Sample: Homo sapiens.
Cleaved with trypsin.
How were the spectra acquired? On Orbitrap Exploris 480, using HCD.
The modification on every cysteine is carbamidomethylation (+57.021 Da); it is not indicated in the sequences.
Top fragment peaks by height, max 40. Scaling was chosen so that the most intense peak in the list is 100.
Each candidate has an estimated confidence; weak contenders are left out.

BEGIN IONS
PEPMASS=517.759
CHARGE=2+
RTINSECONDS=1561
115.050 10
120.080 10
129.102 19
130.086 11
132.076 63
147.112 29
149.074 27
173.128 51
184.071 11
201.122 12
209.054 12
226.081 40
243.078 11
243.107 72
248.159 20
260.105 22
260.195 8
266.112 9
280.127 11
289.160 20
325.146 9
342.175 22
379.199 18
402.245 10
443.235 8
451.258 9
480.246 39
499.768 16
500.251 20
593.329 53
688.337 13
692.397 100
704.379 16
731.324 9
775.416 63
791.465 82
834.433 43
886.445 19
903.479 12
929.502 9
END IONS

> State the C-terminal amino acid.
Lysine (K)

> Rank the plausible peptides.
MQASEDLLK
ID confidence: near certain

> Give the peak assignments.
{"y7": 775.416, "y1": 147.112, "b2": 260.105, "y8-NH3": 886.445, "y1-H2O": 129.102, "y6": 704.379, "y8": 903.479, "b2-NH3": 243.078, "y1-NH3": 130.086, "y8-H2O 2+": 443.235, "y2": 260.195}

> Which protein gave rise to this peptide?
Nucleoside diphosphate kinase A (NME1, P15531), residues 41 to 49 (other genes whose proteins hold it: 1).